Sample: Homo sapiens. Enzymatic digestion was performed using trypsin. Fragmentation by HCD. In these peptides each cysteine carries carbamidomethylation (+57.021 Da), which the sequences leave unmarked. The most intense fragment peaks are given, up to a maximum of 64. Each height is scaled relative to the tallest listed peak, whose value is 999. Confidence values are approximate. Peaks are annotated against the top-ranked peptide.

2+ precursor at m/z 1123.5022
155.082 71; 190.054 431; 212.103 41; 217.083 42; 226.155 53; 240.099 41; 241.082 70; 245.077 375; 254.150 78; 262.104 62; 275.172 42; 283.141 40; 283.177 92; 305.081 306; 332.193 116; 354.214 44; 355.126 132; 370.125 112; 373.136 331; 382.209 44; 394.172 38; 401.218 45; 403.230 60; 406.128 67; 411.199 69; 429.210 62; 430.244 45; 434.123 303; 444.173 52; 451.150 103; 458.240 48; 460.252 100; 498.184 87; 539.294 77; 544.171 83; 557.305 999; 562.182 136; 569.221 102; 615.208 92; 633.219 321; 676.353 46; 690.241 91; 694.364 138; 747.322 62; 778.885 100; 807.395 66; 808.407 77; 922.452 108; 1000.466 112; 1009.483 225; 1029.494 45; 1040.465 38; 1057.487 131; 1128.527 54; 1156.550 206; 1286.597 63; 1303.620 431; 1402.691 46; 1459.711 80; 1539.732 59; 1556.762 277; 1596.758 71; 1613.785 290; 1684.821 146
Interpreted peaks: internal GP at 155.082; b1 at 190.054; internal GPG at 212.103; internal DE-CO at 217.083; b2-CH4SO at 241.082; internal DE at 245.077; internal PGV at 254.150; y3 at 275.172; internal AGPG at 283.141; b2 at 305.081; y4 at 332.193; internal DEQ-H2O at 355.126; b3-CH4SO at 370.125; internal DEQ at 373.136; internal PGVF at 401.218; y5 at 403.230; a3 at 406.128; internal PGAGGA at 411.199; b3 at 434.123; internal DEQA at 444.173; y6 at 460.252; b4-CH4SO at 498.184; b4-H2O at 544.171; y7 at 557.305; b4 at 562.182; b5-CH4SO at 569.221; b5-H2O at 615.208; b5 at 633.219; b6 at 690.241; y8 at 694.364; y16²⁺ at 778.885; y17²⁺ at 807.395; y9 at 808.407; y10 at 922.452; y11 at 1009.483; y12 at 1156.550; y13-NH3 at 1286.597; y13 at 1303.620; y14 at 1402.691; y15 at 1459.711; y16-NH3 at 1539.732; y16 at 1556.762; y17-NH3 at 1596.758; y17 at 1613.785; y18 at 1684.821
Assignment: (ac)-M(ox)DEQAGPGVFFSNNHPGAGGAK
Probability correct: 99%
PTMs: acetylation on the N-terminus and oxidation on M1
Monoisotopic mass: 2244.9858 Da
Share of listed intensity explained: 86%
Bonds covered: 19 of 21
Protein: Striatin (STRN, O43815)